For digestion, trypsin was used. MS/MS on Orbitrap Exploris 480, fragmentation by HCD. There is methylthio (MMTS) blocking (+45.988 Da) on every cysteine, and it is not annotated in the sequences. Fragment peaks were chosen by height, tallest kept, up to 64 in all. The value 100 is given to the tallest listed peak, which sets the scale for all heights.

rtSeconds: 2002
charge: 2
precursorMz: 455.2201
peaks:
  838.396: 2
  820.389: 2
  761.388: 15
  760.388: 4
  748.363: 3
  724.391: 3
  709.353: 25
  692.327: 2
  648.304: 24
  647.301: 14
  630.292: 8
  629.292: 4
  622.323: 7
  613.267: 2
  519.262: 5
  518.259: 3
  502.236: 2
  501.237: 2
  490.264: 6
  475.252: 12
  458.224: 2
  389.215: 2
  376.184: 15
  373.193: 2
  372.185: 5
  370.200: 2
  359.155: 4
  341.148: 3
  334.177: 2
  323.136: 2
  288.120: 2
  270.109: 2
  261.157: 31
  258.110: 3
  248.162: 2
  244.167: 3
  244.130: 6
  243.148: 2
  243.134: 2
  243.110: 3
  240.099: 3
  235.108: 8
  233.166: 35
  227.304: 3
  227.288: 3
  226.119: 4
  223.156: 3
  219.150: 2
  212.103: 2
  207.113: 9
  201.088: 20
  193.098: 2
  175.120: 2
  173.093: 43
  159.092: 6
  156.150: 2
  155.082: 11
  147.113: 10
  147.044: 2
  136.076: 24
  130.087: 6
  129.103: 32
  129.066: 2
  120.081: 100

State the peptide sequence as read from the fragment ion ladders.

Charge 2+ and m/z 455.2201 put the neutral mass of the precursor at 908.426 Da.

In the y series, reading runs from the C-terminus and begins at water plus a proton (19.018):
y1 147.113: +128.095 = K
y2 261.157: +114.044 = N
y3 376.184: +115.027 = D
y4 475.252: +99.068 = V
y5 622.323: +147.071 = F
y6 709.353: +87.030 = S
y7 838.396: +129.043 = E
Last y ion to whole peptide (MH+): 71.04 = A

For the b series, read from the N-terminus and start from a proton (1.007):
b2 201.088: +200.081 = a gap consistent with A + E
b3 288.120: +87.032 = S

The spectrum matches AESFVDNK, whose calculated mass is 908.424 Da.

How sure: very high
Explained peaks: {"y1": 147.113, "y2": 261.157, "y3": 376.184, "y4": 475.252, "y5": 622.323, "y6": 709.353, "y7": 838.396, "b2": 201.088, "b3": 288.120, "y1-18": 129.103, "y1-17": 130.087, "y2-18": 243.148, "y2-17": 244.130, "y3-17": 359.155, "y4-17": 458.224, "y6-17": 692.327, "y7-18": 820.389, "b3-18": 270.109, "a2": 173.093, "SF-28 internal": 207.113, "SF internal": 235.108, "SFV internal": 334.177, "F immonium": 120.081}